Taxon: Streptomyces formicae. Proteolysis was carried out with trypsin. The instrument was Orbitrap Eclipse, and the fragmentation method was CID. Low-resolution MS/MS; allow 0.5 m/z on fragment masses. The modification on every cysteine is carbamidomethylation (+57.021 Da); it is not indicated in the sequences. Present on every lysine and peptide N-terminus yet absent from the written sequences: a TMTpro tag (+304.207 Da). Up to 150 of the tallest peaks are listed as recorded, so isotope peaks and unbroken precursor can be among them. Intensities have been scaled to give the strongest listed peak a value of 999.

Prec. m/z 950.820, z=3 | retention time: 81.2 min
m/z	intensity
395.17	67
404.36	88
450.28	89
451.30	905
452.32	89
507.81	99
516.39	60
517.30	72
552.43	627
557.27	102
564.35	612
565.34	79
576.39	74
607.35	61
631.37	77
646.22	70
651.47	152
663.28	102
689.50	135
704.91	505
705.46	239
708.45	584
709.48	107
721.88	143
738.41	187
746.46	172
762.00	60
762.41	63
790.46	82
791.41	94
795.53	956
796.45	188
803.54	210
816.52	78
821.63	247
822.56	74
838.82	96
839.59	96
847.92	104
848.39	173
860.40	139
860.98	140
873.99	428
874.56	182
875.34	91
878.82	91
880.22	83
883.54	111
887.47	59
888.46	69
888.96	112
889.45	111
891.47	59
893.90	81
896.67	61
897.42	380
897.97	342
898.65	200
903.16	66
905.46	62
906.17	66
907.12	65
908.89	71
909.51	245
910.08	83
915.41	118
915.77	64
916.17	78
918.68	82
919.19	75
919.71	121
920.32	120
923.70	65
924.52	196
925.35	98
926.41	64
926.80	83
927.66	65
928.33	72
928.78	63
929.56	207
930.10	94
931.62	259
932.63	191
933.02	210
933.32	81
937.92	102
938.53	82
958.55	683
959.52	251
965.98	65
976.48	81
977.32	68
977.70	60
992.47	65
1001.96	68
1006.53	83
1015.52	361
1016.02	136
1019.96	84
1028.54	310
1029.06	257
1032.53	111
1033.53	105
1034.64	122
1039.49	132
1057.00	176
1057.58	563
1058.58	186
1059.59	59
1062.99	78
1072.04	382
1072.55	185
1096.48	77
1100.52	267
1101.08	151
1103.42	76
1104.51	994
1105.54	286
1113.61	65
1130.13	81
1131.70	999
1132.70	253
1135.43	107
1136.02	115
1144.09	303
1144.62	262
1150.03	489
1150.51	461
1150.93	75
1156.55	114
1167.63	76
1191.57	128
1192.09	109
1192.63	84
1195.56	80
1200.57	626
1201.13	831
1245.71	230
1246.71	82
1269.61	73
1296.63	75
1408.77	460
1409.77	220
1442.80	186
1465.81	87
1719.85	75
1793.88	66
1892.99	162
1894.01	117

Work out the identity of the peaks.
451.30 y1, 452.32 y1+i, 552.43 y2, 651.47 y3, 708.45 y4, 709.48 y4+i, 791.41 b5, 803.54 y5-18, 821.63 y5, 822.56 y5+i, 848.39 b6, 873.99 y15^2, 887.47 b7-18, 888.46 b7-17, 905.46 b7, 908.89 b17^2, 909.51 y16^2, 965.98 b19^2, 976.48 b8, 1001.96 y19^2, 1006.53 b20-18^2, 1015.52 b20^2, 1034.64 y8, 1062.99 b21-18^2, 1072.04 b21^2, 1100.52 b22^2, 1104.51 b10, 1105.54 b10+i, 1150.03 b23^2, 1191.57 b24-18^2, 1200.57 b24^2

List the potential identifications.
#1 GEDNAGGAGAPGADDAWGGVLGVTK | confident